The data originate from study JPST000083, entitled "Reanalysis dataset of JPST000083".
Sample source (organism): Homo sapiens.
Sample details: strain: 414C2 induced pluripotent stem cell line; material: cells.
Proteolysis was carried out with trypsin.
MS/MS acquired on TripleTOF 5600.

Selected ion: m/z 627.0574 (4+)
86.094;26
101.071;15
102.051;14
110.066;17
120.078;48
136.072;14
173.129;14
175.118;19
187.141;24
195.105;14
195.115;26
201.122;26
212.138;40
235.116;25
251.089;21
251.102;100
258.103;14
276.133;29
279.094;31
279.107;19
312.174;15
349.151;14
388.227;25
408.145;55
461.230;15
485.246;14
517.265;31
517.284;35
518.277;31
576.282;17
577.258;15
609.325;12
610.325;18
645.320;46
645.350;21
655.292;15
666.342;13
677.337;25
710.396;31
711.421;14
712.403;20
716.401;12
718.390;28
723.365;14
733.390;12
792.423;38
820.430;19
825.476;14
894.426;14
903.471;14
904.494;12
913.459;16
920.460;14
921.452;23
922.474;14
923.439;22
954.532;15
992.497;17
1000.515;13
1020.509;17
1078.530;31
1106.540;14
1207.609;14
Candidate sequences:
1) DYEVSDSAPHLEGLAEFQENVR: 0.90
PTMs: none | Molecular formula: C108H161N29O40 | Error: +21.9 ppm | Share of listed intensity explained: 29% | Bonds covered: 8 of 21 | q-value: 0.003 | From protein: Kinetochore protein Spc25 (SPC25, Q9HBM1) | Position in protein: 181-202 | Species: Homo sapiens | Neutral mass: 2504.200 Da | Order not shown by the fragments: D1-Y2, V4-L14, E16-F17, N20-V21
Labelled peaks:
86.094;26 = immonium L/I
101.071;15 = immonium Q
102.051;14 = ?
110.066;17 = ?
120.078;48 = ?
136.072;14 = ?
173.129;14 = ?
175.118;19 = y1
187.141;24 = ?
195.105;14 = ?
195.115;26 = ?
201.122;26 = ?
212.138;40 = ?
235.116;25 = ?
251.089;21 = ?
251.102;100 = a2
258.103;14 = ?
276.133;29 = ?
279.094;31 = b2
279.107;19 = ?
312.174;15 = ?
349.151;14 = ?
388.227;25 = y3
408.145;55 = b3
461.230;15 = y7 2+
485.246;14 = ?
517.265;31 = y4
517.284;35 = ?
518.277;31 = ?
576.282;17 = ?
577.258;15 = ?
609.325;12 = ?
610.325;18 = ?
645.320;46 = y5
645.350;21 = ?
655.292;15 = ?
666.342;13 = ?
677.337;25 = ?
710.396;31 = ?
711.421;14 = ?
712.403;20 = ?
716.401;12 = ?
718.390;28 = ?
723.365;14 = ?
733.390;12 = ?
792.423;38 = ?
820.430;19 = ?
825.476;14 = ?
894.426;14 = ?
903.471;14 = ?
904.494;12 = ?
913.459;16 = ?
920.460;14 = ?
921.452;23 = y7
922.474;14 = ?
923.439;22 = ?
954.532;15 = ?
992.497;17 = y8
1000.515;13 = ?
1020.509;17 = ?
1078.530;31 = ?
1106.540;14 = ?
1207.609;14 = ?